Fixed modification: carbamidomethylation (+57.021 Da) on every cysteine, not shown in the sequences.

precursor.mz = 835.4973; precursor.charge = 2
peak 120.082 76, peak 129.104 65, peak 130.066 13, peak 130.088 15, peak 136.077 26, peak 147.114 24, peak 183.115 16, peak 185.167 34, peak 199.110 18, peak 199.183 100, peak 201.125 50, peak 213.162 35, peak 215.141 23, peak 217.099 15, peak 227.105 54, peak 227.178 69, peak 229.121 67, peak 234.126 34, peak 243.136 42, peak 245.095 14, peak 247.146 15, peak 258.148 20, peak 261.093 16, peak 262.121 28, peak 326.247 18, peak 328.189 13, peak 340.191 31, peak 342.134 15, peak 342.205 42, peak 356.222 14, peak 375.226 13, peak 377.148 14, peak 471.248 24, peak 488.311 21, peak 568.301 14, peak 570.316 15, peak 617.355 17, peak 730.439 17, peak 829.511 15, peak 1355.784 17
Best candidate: unknown
Precursor neutral mass: 1668.980 Da

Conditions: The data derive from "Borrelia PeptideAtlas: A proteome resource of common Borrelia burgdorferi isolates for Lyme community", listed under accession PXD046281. Sample organism: Borreliella burgdorferi. Recorded for this sample: strain: B31; time: stationary phase; method: Q Exactive.